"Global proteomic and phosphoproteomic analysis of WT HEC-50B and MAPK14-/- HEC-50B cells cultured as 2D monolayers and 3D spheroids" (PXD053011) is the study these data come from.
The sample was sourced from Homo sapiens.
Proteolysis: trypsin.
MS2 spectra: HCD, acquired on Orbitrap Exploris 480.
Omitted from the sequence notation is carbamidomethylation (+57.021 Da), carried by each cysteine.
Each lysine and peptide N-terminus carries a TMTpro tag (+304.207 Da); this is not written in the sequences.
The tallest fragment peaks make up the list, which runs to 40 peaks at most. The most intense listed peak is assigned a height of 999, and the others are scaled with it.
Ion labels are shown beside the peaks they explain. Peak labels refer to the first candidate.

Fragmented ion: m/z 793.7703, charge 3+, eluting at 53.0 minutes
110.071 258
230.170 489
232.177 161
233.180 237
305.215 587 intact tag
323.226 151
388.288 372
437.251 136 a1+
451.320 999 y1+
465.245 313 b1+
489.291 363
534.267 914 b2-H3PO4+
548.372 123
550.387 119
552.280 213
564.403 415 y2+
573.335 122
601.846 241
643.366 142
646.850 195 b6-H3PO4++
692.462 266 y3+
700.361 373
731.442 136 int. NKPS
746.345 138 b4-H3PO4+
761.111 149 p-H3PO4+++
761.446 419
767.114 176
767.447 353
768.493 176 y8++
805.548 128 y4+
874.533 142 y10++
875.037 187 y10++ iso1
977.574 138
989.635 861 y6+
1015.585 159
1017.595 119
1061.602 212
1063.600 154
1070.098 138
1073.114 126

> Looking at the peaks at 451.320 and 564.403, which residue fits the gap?
The difference is 113.083, which corresponds to leucine or isoleucine (L/I), residue mass 113.084.

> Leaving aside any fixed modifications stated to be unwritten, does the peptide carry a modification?
Yes, it is modified: phosphorylation on S2.

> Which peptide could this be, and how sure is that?
CS(+79.97)PDNKPSLQIK, 0.99

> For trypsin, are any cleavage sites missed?
The peptide contains none.

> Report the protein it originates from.
DNA endonuclease RBBP8 (RBBP8, Q99708), residues 567 to 578.

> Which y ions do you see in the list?
y1, y2, y3, y4, y6, y8 and y10.

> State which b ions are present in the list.
b1.